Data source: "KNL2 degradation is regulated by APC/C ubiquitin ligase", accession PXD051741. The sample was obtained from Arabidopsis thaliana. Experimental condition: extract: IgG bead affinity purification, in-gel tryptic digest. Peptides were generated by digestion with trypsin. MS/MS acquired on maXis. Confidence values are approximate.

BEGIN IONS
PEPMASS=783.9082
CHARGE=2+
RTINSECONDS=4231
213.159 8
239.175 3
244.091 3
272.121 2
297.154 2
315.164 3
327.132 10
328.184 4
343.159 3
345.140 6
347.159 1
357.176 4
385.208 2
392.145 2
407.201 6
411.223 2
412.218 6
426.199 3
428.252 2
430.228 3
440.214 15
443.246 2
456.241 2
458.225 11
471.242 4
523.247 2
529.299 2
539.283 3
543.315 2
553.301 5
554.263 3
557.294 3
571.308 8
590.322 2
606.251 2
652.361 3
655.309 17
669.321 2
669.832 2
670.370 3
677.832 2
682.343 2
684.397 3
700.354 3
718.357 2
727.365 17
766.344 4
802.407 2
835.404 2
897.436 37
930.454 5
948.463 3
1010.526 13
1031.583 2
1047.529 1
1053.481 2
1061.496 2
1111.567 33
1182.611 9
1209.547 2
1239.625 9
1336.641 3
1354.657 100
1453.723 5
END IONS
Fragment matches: {"407.201": "y3 +MEK", "554.263": "y4 +F", "655.309": "y5 +T", "897.436": "y7 +IE", "1010.526": "y8 +L", "1111.567": "y9 +T", "1182.611": "y10 +A", "1239.625": "y11 +G", "1354.657": "y12 +N[+0.9840]", "677.832": "y12^2", "1453.723": "y13 +V", "727.365": "y13^2", "213.159": "b2 +IV", "328.184": "b3 +N[+0.9840]", "385.208": "b4 +G", "456.241": "b5 +A", "557.294": "b6 +T", "670.370": "b7 +L", "766.344": "y6-H2O", "440.214": "y7-H2O^2", "1336.641": "y12-H2O", "669.321": "y12-NH3^2", "718.357": "y13-H2O^2", "539.283": "b6-H2O", "652.361": "b7-H2O", "428.252": "a5", "529.299": "a6", "244.091": "N[+0.9840]GA internal", "272.121": "VN[+0.9840]G internal", "343.159": "VN[+0.9840]GA internal", "345.140": "N[+0.9840]GAT internal"}
Best hit: IVN[+0.9840]GATLIETFMEK (confident)
Elemental formula: C70H115N15O23S | Calculated mass: 1565.8011 Da | Error: +0.5 ppm | Share of listed intensity explained: 75% | Residues the ladder does not order: I8-E9, M12-K14